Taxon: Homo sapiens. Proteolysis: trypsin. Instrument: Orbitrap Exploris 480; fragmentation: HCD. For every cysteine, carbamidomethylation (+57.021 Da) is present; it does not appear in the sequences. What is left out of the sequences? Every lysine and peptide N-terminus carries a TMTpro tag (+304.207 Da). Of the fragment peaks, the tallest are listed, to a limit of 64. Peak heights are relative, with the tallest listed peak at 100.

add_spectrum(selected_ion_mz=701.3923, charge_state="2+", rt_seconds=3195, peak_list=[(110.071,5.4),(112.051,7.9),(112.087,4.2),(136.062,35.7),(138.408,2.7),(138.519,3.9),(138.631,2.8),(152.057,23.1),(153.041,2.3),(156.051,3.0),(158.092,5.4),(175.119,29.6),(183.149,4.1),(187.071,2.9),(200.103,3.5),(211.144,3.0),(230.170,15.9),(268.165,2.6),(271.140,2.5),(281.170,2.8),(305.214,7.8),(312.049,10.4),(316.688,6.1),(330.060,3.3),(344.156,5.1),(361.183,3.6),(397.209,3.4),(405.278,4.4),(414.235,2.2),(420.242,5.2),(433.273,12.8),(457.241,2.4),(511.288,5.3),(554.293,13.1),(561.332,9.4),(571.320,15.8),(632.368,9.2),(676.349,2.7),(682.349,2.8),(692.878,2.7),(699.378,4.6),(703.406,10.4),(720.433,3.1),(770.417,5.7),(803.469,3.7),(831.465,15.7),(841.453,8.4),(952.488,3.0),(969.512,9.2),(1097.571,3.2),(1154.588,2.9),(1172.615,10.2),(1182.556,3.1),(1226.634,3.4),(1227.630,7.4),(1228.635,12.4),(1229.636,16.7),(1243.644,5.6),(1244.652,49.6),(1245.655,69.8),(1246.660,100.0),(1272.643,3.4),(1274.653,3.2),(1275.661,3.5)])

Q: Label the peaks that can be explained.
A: y1 (175.12), y3 (361.18), y5 (571.32), y6 (699.38), y7 (770.42), y8 (841.45), y9 (969.51), b1 (433.27), b2 (561.33), b3 (632.37), b4 (703.41), b5 (831.47), y1-NH3 (158.09), y3-NH3 (344.16), y4-NH3 (457.24), y5-NH3 (554.29), y6-NH3 (682.35), y9-NH3 (952.49), a1 (405.28), a5 (803.47), precursor-NH3 2+ (692.88), internal PLG (268.17), internal QAA (271.14), internal PLGE (397.21), Imm-R-NH3 (112.09), whole tag (305.21)

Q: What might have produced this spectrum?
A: QQAAQPLGER
Confidence: 99%

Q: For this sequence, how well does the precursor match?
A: From the calculated m/z, 701.3921, an error of +0.3 ppm follows.

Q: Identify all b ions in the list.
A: b1, b2, b3, b4 and b5.

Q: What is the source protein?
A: Ethanolamine-phosphate cytidylyltransferase (PCYT2, Q99447), residues 376 to 385.